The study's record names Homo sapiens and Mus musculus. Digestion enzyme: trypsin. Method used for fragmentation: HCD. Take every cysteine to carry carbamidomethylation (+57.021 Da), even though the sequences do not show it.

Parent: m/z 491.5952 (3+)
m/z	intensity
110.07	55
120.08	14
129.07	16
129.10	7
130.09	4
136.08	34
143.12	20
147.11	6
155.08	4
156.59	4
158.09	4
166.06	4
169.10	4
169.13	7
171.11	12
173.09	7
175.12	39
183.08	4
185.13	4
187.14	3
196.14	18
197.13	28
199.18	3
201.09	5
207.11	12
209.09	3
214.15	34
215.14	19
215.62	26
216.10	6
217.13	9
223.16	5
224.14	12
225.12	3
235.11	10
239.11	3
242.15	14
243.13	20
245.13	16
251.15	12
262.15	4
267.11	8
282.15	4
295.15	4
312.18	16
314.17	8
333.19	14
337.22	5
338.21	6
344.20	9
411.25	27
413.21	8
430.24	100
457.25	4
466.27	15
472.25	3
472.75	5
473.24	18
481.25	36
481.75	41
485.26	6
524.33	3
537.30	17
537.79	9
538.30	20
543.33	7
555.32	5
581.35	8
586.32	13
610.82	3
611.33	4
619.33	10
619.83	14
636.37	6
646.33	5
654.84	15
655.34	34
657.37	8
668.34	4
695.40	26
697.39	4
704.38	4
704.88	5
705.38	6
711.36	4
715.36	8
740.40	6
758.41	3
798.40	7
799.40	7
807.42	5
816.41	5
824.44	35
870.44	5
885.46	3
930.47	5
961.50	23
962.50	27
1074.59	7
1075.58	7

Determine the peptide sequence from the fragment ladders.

Since the precursor at m/z 491.5952 has charge 3+, its neutral mass is 1471.764 Da.

y ladder, read from the C-terminal end, beginning with water plus a proton (19.018):
y1 175.12: +156.10 = R
y2 262.15: +87.03 = S
y3 333.19: +71.04 = A
y4 430.24: +97.05 = P
y5 543.33: +113.09 = L/I
y6 657.37: +114.04 = N
y7 758.41: +101.04 = T
Step from the last y ion to MH+: 714.36 = an open gap

From the N-terminus, the b series, with one proton (1.007) as its origin:
b2 245.13: +244.12 = a mass that would fit F + P, or L/I + M
b3 344.20: +99.07 = V
b4 473.24: +129.04 = E
b5 586.32: +113.08 = L/I
b6 715.36: +129.04 = E
b7 816.41: +101.05 = T

So far the sequence reads [244.12 Da]VELETNLPASR, with masses in place of the unread parts. L = Leu or Ile.

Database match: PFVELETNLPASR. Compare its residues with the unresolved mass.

244.12 Da is PF, whose residues add up to 244.121.
Peptide mass: 1471.767 Da (calculated).

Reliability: near certain, 99%
Fragment matches:
y1: 175.12
y2: 262.15
y3: 333.19
y4: 430.24
y4²⁺: 215.62
y5: 543.33
y6: 657.37
y7: 758.41
b2: 245.13
b3: 344.20
b4: 473.24
b5: 586.32
b6: 715.36
b7: 816.41
y1-NH3: 158.09
y4-NH3: 413.21
y4-NH3²⁺: 207.11
y7-H2O: 740.40
y8-NH3: 870.44
b7-H2O: 798.40
a2: 217.13
immonium F: 120.08